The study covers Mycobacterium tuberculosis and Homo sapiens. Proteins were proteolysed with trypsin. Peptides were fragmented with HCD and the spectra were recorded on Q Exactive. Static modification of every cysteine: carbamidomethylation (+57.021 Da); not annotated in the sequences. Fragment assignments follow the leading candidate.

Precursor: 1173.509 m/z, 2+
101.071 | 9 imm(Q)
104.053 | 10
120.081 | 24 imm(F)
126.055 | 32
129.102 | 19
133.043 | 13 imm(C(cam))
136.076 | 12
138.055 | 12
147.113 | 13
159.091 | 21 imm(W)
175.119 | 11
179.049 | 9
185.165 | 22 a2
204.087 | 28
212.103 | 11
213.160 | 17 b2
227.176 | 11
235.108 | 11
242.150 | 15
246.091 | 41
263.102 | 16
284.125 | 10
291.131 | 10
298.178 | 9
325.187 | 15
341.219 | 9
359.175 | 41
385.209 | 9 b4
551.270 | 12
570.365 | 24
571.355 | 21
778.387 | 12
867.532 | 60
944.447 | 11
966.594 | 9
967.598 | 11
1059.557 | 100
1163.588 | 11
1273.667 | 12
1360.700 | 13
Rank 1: IVGDWTEGLFNACGCDKQEF
Est. probability: 45%
Observed mass: 2345.003 Da